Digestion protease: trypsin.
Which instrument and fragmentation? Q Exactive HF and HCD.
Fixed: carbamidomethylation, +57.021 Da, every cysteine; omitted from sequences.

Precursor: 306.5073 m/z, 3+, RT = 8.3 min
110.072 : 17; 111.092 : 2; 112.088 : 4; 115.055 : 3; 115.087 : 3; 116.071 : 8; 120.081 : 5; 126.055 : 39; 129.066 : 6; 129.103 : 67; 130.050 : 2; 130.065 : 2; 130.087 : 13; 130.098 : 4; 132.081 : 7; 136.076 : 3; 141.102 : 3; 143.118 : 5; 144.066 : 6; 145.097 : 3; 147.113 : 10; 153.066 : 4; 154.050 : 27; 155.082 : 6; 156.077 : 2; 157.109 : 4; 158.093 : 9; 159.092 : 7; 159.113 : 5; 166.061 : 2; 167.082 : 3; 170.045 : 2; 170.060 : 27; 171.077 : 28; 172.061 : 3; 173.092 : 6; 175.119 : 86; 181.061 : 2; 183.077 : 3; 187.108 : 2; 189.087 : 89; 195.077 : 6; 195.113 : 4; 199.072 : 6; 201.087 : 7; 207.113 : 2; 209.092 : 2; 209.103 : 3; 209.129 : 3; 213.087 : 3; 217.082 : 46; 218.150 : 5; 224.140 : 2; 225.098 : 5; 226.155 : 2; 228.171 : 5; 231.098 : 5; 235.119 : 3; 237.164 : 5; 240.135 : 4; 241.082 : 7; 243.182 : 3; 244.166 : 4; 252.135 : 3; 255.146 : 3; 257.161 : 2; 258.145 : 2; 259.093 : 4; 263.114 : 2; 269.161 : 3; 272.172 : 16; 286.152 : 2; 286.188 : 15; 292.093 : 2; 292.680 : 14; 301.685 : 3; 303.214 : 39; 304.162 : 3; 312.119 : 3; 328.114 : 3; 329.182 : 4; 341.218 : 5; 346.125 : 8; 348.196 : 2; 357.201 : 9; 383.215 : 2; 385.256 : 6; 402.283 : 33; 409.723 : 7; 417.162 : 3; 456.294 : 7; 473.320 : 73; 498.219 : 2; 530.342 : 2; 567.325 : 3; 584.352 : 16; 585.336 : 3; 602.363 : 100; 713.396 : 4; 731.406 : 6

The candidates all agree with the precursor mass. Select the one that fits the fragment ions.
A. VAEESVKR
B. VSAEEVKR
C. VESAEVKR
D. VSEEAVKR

Answer: D

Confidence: 0.99
Peaks accounted for:
immonium R-NH3: 112.088
y1-H2O: 157.109
y1-NH3: 158.093
a2: 159.113
internal EA-CO: 173.092
y1: 175.119
internal EA-H2O: 183.077
b2: 187.108
internal SE-CO: 189.087
internal SE-H2O: 199.072
internal EA: 201.087
internal SE: 217.082
internal VK: 228.171
internal EE-CO: 231.098
y4²⁺: 237.164
internal EE-H2O: 241.082
internal EE: 259.093
y2-NH3: 286.188
y5-H2O²⁺: 292.680
y5²⁺: 301.685
y2: 303.214
internal SEE-H2O: 328.114
internal SEE: 346.125
y6-H2O²⁺: 357.201
y3-NH3: 385.256
y3: 402.283
y7²⁺: 409.723
internal SEEA: 417.162
y4-NH3: 456.294
y4: 473.320
b5-H2O: 498.219
y5-H2O: 584.352
y5-NH3: 585.336
y5: 602.363
y6-H2O: 713.396
y6: 731.406